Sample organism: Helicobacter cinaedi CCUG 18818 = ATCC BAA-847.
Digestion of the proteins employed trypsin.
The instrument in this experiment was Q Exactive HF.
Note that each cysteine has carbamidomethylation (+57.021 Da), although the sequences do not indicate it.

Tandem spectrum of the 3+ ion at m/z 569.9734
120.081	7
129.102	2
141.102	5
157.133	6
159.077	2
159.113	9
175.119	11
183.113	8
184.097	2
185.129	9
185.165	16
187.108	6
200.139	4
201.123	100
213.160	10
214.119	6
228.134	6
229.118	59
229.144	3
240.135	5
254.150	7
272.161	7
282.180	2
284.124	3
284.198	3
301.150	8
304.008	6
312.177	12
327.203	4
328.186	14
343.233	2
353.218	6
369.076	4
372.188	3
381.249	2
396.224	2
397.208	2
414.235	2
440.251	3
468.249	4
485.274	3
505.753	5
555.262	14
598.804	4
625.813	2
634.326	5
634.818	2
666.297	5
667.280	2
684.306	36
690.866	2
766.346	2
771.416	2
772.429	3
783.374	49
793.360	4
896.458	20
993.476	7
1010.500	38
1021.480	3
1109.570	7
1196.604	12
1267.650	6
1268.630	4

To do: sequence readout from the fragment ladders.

The neutral mass is 1706.898 Da for the 3+ precursor at m/z 569.9734.

Take water plus a proton (19.018) as the start and read the y series from the C-terminus:
y1 175.119: +156.101 = R
y2 312.177: +137.058 = H
y4 555.262: +243.085 = possibly D + Q, or E + N, or G + W
y5 684.306: +129.044 = E
y6 783.374: +99.068 = V
y7 896.458: +113.084 = L/I
y8 1010.500: +114.042 = N
y9 1109.570: +99.070 = V
y10 1196.604: +87.034 = S
Last y ion to MH+: 511.30 = unidentified residues

b series | from N-terminus | start H+ (1.007):
b2 229.118: +228.111 = possibly D + L/I, or E + V, or M + P
b3 328.186: +99.068 = V

Between the cleavages of b 328.186 and y 1196.604, by the precursor mass: 184.12 = possibly A + L/I

So far the sequence reads (228.111 Da)V(184.12 Da)SVNLVE(243.085 Da)HR, with masses in place of the unread parts. L is written for L/I.

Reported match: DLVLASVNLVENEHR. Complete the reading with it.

DL accounts for the 228.111 gap (calc. 228.111).
LA accounts for the 184.12 gap (calc. 184.121).
NE accounts for the 243.085 gap (calc. 243.086).
Peptide mass: 1706.895 Da (calculated).

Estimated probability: 0.99
Peak identities: 157.133 is int LA-28; 159.077 is int AS; 159.113 is int SV-28; 175.119 is y1; 185.129 is int LA; 185.165 is int LV-28; 187.108 is int SV; 200.139 is int NL-28; 201.123 is a2; 213.160 is int LV; 214.119 is int VN; 228.134 is int NL; 229.118 is b2; 254.150 is int LAS-18; 272.161 is int LAS; 284.198 is int VLA; 301.150 is int SVN; 312.177 is y2; 327.203 is int VNL; 328.186 is b3; 372.188 is int ASVN; 414.235 is int SVNL; 505.753 is y8^2+; 555.262 is y4; 598.804 is y10^2+; 625.813 is y11-17^2+; 634.326 is y11^2+; 666.297 is y5-18; 667.280 is y5-17; 684.306 is y5; 690.866 is y12^2+; 766.346 is y6-17; 783.374 is y6; 896.458 is y7; 993.476 is y8-17; 1010.500 is y8; 1109.570 is y9; 1196.604 is y10